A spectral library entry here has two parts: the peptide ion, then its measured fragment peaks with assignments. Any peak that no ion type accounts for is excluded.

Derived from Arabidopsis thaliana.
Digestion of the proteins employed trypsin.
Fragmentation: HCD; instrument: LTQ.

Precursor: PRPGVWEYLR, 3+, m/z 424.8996
{102.055, 44} <imm E>
{136.075, 999} <imm Y>
{159.091, 360} <imm W>
{175.119, 140} <y1+>
{254.160, 106} <b2+>
{288.203, 57} <y2+>
{375.183, 45} <y5-NH3++>
{408.235, 93} <b4+>
{451.265, 165} <y3+>
{479.308, 155} <a5+>
{507.303, 191} <b5+>
{562.297, 41} <y4-H2O+>
{580.308, 199} <y4+>
{693.377, 36} <b6+>
{766.384, 62} <y5+>
Posterior probability: 99%

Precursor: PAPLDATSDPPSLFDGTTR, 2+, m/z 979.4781
{120.081, 76} <imm F>
{141.102, 68} <a2+>
{169.097, 116} <b2+>
{175.119, 66} <y1+>
{183.149, 108} <int PL-CO>
{211.143, 68} <int PL>
{266.149, 70} <b3+>
{326.170, 309} <int PLD>
{351.239, 44} <a4+>
{379.234, 57} <b4+>
{397.208, 144} <int APLD>
{421.169, 23} <int FDGT>
{434.235, 225} <y4+>
{476.249, 28} <b5-H2O+>
{494.257, 98} <b5+>
{498.257, 78} <int PLDAT>
{545.779, 50} <y10++>
{547.289, 24} <b6-H2O+>
{549.264, 34} <y5+>
{565.298, 41} <b6+>
{648.339, 40} <b7-H2O+>
{657.325, 23} <int PPSLFD>
{666.345, 23} <b7+>
{696.331, 47} <y6+>
{868.402, 174} <b9+>
{895.433, 92} <y17++>
{895.934, 113} <y17++ isotope>
{993.501, 56} <y9+>
{1072.540, 40} <y10-H2O+>
{1090.550, 999} <y10+>
{1205.581, 59} <y11+>
{1292.613, 73} <y12+>
{1393.667, 76} <y13+>
{1464.677, 40} <y14+>
{1579.716, 39} <y15+>
Posterior probability: 99%

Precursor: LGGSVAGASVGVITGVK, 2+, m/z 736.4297
{129.102, 341} <y1-H2O+>
{143.118, 354} <a2+>
{147.113, 325} <y1+>
{171.113, 423} <b2+>
{202.082, 753} <int GGS>
{216.098, 286} <int GAS>
{228.134, 341} <b3+>
{258.144, 755} <int SVA>
{297.155, 553} <b4-H2O+>
{301.150, 216} <int GGSV>
{315.166, 347} <b4+>
{371.230, 298} <int GVIT>
{386.237, 281} <y4-H2O+>
{396.224, 317} <b5-H2O+>
{404.249, 322} <y4+>
{517.332, 204} <y5+>
{673.424, 357} <y7+>
{859.524, 398} <y9+>
{930.559, 183} <y10+>
{987.583, 999} <y11+>
{1058.620, 997} <y12+>
Posterior probability: 99%